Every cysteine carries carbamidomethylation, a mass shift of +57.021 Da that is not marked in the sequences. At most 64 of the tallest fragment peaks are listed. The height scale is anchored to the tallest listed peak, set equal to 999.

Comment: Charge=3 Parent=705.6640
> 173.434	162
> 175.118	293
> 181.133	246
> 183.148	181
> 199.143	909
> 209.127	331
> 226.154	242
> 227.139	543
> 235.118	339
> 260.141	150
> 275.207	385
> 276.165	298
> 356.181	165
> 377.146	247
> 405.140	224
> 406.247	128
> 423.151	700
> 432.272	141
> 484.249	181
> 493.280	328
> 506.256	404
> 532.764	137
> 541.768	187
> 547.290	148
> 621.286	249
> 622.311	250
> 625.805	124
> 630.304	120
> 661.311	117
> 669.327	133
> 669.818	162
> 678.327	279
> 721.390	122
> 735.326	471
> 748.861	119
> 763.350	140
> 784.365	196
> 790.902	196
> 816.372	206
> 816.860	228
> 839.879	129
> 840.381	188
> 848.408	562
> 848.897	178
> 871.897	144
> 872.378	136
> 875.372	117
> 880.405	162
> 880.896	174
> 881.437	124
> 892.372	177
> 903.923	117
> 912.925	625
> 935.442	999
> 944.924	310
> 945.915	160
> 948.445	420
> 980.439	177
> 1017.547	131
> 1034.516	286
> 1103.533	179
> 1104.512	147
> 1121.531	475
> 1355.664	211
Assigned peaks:
* 199.14 = a2
* 912.93 = y15-CH4SO^2
* 848.41 = y14-CH4SO^2
* 227.14 = b2
* 948.45 = y16-CH4SO^2
* 275.21 = y2
* 209.13 = b2-H2O
* 493.28 = y4
* 944.92 = y15^2
* 816.37 = y13^2
* 980.44 = y16^2
* 356.18 = b3
* 880.41 = y14^2
* 406.25 = y3
* 721.39 = y6
Proposed peptides:
- [+42.0106]-LAEQAERYDEM[+15.9949]VESMKK - 85%
- anything else - 15%
PTMs: acetylation on the N-terminus and oxidation on M11 | Monoisotopic mass: 2113.9660 Da | Precursor error: +2.0 ppm | Source protein: 14-3-3 protein epsilon (Ywhae, P62259) | Location: 13-29 | Precursor neutral mass: 2113.970 Da | Order not shown by the fragments: A5-M11, V12-E13

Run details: In terms of species, the sample is from Mus musculus. The study tests whether a peripheral nerve crush injury triggers dystonia-like movement in mice carrying the DYT-TOR1A knock-in mutation, compared with wild-type mice. Cortex, striatum and cerebellum from injured and naive animals were profiled by proteomics as part of a multi-omic analysis. The sample: material: cerebral cortex; treatment: naive (no nerve injury); fraction: 5. Digestion: trypsin. Fragmentation by HCD; spectra measured on Orbitrap Fusion.